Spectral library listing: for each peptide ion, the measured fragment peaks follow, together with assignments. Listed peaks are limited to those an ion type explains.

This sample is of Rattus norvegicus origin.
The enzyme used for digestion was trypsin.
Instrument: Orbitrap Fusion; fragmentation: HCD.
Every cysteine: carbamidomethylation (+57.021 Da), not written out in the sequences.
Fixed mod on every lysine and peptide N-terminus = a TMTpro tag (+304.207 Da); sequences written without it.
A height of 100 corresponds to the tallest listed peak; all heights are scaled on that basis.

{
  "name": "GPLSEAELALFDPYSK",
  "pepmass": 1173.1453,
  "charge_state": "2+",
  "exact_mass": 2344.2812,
  "mzs": [305.215, 334.241, 362.236, 451.320, 538.352, 544.377, 572.373, 641.394, 659.405, 701.415, 760.452, 770.435, 780.456, 788.447, 798.468, 859.484, 913.495, 960.531, 988.527, 1060.564, 1073.616, 1101.610, 1244.680, 1285.731, 1547.827],
  "intensities": [18, 3, 24, 27, 27, 10, 19, 3, 11, 5, 5, 3, 3, 20, 100, 15, 13, 5, 35, 9, 5, 23, 3, 11, 11],
  "assignment": ["intact tag", "a1", "b1", "y1", "y2", "a3", "b3", "b4-H2O", "b4", "y3", "a5", "b5-H2O", "y4-H2O", "b5", "y4", "b6", "y5", "a7", "b7", "y6", "a8", "b8", "y8", "b10", "b12"]
}
Estimated confidence: confident

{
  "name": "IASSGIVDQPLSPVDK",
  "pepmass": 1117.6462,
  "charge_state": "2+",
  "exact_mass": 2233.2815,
  "mzs": [298.176, 305.214, 390.304, 418.298, 451.320, 489.335, 548.373, 566.347, 576.367, 635.404, 645.389, 663.399, 665.414, 702.411, 720.421, 762.468, 805.510, 831.490, 833.505, 849.500, 932.573, 962.585, 1047.600, 1059.637, 1147.664, 1169.685, 1170.670, 1175.659, 1187.696, 1302.722, 1401.791, 1454.816, 1472.829],
  "intensities": [7, 35, 39, 76, 84, 40, 5, 34, 21, 4, 4, 18, 4, 5, 43, 100, 18, 5, 53, 39, 27, 4, 54, 53, 5, 5, 17, 35, 7, 6, 7, 4, 5],
  "assignment": ["internal PLS", "intact tag", "a1", "b1", "y1", "b2", "a3", "y2", "b3", "a4", "b4-H2O", "b4", "y3", "b5-H2O", "b5", "y4", "a6", "y5-H2O", "b6", "y5", "b7", "y6", "b8", "y7", "a9", "y8-H2O", "y8-NH3", "b9", "y8", "y9", "y10", "b12-H2O", "b12"]
}
Estimated confidence: confident

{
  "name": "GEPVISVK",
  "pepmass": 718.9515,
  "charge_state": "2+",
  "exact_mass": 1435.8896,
  "mzs": [169.133, 197.128, 305.214, 310.212, 362.236, 397.245, 451.320, 463.284, 491.279, 550.388, 588.331, 637.421, 659.405, 687.400, 750.505, 772.489, 800.484, 869.506, 887.516, 946.626, 968.574, 986.585],
  "intensities": [8, 9, 21, 5, 28, 5, 70, 29, 100, 24, 14, 60, 24, 60, 30, 10, 40, 12, 21, 44, 11, 9],
  "assignment": ["internal PV-CO", "internal PV", "intact tag", "internal PVI", "b1", "internal PVIS", "y1", "a2", "b2", "y2", "b3", "y3", "a4", "b4", "y4", "a5", "b5", "b6-H2O", "b6", "y6", "b7-H2O", "b7"]
}
Estimated confidence: confident

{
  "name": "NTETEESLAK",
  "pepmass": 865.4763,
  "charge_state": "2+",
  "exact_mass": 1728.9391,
  "mzs": [305.214, 419.257, 451.320, 520.305, 522.357, 635.441, 649.348, 722.473, 750.395, 851.514, 852.518, 879.437, 1008.480, 1009.483, 1077.500, 1078.500, 1095.511, 1190.587],
  "intensities": [55, 71, 100, 27, 66, 25, 42, 28, 21, 15, 15, 39, 36, 44, 12, 16, 28, 13],
  "assignment": ["intact tag", "b1", "y1", "b2", "y2", "y3", "b3", "y4", "b4", "y5", "y5 13C", "b5", "b6", "b6 13C", "b7-H2O", "b7-H2O 13C", "b7", "b8-H2O"]
}
Estimated confidence: confident